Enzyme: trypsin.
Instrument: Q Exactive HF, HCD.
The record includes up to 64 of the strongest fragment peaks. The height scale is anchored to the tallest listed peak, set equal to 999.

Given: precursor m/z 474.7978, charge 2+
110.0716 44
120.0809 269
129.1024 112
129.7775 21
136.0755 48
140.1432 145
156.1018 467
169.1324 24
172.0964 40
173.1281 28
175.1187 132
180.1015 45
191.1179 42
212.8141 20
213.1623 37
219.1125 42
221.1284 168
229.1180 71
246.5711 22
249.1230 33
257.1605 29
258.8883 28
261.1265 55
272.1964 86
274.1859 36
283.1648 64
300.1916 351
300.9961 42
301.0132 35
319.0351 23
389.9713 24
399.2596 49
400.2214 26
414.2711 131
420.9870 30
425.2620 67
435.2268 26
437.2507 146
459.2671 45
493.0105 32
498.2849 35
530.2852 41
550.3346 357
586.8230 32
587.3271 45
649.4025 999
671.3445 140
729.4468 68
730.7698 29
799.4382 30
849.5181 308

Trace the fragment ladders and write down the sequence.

Taking the precursor at m/z 474.7978 with its charge of 2+, we get a neutral mass of 947.581 Da.

y series, read from the C-terminus, beginning at water plus a proton (19.018):
y1 175.1187: +156.1009 = R
y2 274.1859: +99.0672 = V
y3 437.2507: +163.0648 = Y
y4 550.3346: +113.0839 = L/I
y5 649.4025: +99.0679 = V
y ion 849.5181: +200.1156 = a gap that may be L/I + S, or T + V (this step gives no order)
Gap between the last y ion and the whole peptide (MH+): 99.07 = V

Starting from a proton (1.007), the b series reads from the N-terminus:
b ion 300.1916: +299.1843 = a stretch that the mass alone does not identify
b ion 399.2596: +99.0680 = V

Result: V[gap 200.1156]VLYVR, incomplete where a mass is shown. L is written for L/I.

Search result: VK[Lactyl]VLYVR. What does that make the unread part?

- K[Lactyl]: calculated 200.116, observed 200.1156
Whole peptide: calculated 947.580 Da, measured 947.581.

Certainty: 90%
Ion assignments:
136.0755 → immonium Y
175.1187 → y1
257.1605 → y2-17
272.1964 → a2
274.1859 → y2
283.1648 → b2-17
300.1916 → b2
399.2596 → b3
425.2620 → y6^2+
437.2507 → y3
550.3346 → y4
649.4025 → y5
849.5181 → y6